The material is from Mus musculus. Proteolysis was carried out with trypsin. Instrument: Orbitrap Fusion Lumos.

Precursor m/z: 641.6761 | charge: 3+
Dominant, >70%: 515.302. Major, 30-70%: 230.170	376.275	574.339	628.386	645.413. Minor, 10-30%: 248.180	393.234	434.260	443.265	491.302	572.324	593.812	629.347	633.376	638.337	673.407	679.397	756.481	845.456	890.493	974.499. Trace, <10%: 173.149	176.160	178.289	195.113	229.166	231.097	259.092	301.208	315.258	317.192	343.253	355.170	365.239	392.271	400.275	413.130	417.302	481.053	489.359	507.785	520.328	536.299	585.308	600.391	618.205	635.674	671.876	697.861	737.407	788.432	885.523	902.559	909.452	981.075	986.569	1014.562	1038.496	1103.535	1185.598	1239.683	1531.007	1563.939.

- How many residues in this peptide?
  13 residues.

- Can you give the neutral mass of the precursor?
  1922.006 Da, obtained as 3 × (m/z − 1.00728).

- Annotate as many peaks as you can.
  376.275 y_1 +K[TMT6plex] | 491.302 y_2 +D | 638.337 y_3 +M[Oxidation] | 737.407 y_4 +V | 909.452 y_6 +GD | 1038.496 y_7 +E | 756.481 b_5 | 885.523 b_6 +E | 443.265 b_6²⁺ | 1014.562 b_7 +E | 507.785 b_7²⁺ | 536.299 b_8²⁺ +G | 593.812 b_9²⁺ +D | 574.339 y_3-CH4SO | 673.407 y_4-CH4SO | 788.432 y_5-CH4SO | 845.456 y_6-CH4SO | 974.499 y_7-CH4SO | 1103.535 y_8-CH4SO | 434.260 b_6-H2O²⁺ | 986.569 a_7 | 635.674 prec-H2O³⁺ | 600.391 int LK[TMT6plex]E | 230.170 intact tag

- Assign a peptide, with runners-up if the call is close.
  LGDLK[TMT6plex]EEGDVM[Oxidation]DK[TMT6plex], near certain, 99%

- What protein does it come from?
  Pumilio homolog 1 (Pum1, Q80U78), residues 266 to 278.

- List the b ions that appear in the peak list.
  b5, b6, b7, b8 and b9.

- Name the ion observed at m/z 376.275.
  m/z 376.275 is assigned as y_1, that is, the last residue (K), charge 1+.